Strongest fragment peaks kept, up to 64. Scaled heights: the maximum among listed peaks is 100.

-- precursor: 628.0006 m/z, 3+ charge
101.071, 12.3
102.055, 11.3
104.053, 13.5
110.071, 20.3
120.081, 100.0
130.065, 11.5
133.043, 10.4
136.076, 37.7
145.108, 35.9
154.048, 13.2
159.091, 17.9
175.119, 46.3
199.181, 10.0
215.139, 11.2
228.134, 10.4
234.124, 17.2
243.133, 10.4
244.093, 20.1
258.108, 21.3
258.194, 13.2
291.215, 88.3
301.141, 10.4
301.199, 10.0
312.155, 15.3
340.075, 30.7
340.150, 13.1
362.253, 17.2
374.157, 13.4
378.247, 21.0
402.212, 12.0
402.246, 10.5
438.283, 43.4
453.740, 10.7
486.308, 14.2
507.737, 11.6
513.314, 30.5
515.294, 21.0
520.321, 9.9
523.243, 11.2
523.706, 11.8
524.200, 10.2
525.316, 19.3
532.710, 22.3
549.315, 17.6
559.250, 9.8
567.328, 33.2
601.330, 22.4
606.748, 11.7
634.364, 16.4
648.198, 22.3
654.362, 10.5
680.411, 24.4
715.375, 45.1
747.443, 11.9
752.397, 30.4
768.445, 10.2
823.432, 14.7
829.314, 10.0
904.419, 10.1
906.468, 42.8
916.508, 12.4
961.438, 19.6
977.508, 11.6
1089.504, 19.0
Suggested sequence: (+144.10)-LLDDNMDQLIEFK(+144.10)
Confidence: confident
Elemental formula: C78[13C]6H136N18[15N]2O26S
Calculated mass: 1880.9797 Da
Precursor mass error: +0.1 ppm
Share of listed intensity explained: 39%
Bonds covered: 10 of 12
Source protein: TBC1 domain family member 8 (Tbc1d8, Q9Z1A9)
Position in protein: 886-898
Order not fixed by the main ion series: L2-D3, M6-D7
Assigned peaks: 101.071 imm. Q; 102.055 imm. E; 104.053 imm. M; 120.081 imm. F; 145.108 whole tag; 258.194 b1; 291.215 y1; 438.283 y2; 486.308 b3; 549.315 y3-H2O; 567.328 y3; 601.330 b4; 680.411 y4; 715.375 b5; 961.438 b7; 1089.504 b8

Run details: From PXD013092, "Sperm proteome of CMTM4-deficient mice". The sample was taken from Mus musculus. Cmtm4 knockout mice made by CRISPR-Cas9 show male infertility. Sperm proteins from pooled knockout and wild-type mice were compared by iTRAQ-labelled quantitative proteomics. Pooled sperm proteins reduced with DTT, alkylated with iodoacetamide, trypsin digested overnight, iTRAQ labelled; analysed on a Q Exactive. Experimental condition: material: sperm; itraq mix: Cmtm4 knockout and wild type. Protein cleavage by trypsin. The data come from Q Exactive.